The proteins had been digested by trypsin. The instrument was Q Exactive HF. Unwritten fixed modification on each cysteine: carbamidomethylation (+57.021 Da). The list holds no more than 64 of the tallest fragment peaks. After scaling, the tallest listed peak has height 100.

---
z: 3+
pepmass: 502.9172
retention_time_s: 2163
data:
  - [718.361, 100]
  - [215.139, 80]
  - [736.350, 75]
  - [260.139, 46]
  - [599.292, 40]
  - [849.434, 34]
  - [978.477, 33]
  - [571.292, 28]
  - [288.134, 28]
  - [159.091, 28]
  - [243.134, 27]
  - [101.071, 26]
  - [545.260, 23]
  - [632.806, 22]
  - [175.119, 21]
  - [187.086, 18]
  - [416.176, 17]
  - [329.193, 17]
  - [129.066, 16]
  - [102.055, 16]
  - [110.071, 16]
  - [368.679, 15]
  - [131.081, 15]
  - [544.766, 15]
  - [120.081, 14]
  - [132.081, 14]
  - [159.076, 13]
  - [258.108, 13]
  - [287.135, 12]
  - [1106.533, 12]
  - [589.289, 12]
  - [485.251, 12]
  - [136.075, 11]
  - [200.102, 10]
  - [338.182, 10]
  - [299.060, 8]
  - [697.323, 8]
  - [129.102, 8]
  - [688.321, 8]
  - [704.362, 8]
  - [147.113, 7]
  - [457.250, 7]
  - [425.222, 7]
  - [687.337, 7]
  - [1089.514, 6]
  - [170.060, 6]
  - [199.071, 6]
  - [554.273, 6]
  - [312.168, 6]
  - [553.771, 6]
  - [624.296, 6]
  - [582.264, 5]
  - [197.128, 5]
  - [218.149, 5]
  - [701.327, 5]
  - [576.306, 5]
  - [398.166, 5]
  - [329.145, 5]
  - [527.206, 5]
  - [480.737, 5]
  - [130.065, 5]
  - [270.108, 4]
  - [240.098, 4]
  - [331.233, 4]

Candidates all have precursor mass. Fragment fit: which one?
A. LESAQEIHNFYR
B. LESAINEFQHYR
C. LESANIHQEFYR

The answer is LESAQEIHNFYR, option A.

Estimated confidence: confident
Assigned peaks: 175.119 y(1); 338.182 y(2); 485.251 y(3); 599.292 y(4); 736.350 y(5); 368.679 y(5)^2+; 849.434 y(6); 425.222 y(6)^2+; 978.477 y(7); 1106.533 y(8); 553.771 y(8)^2+; 589.289 y(9)^2+; 632.806 y(10)^2+; 697.323 y(11)^2+; 243.134 b(2); 582.264 y(4)-NH3; 480.737 y(7)-H2O^2+; 1089.514 y(8)-NH3; 544.766 y(8)-H2O^2+; 545.260 y(8)-NH3^2+; 624.296 y(10)-NH3^2+; 688.321 y(11)-H2O^2+; 215.139 a(2); 131.081 int. SA-CO; 159.076 int. SA; 200.102 int. AQ; 240.098 int. QE-H2O; 258.108 int. QE; 287.135 int. SAQ; 329.145 int. AQE; 416.176 int. ESAQ; 101.071 imm Q; 102.055 imm E; 110.071 imm H; 120.081 imm F; 136.075 imm Y; 554.273 y(8)^2+ isotope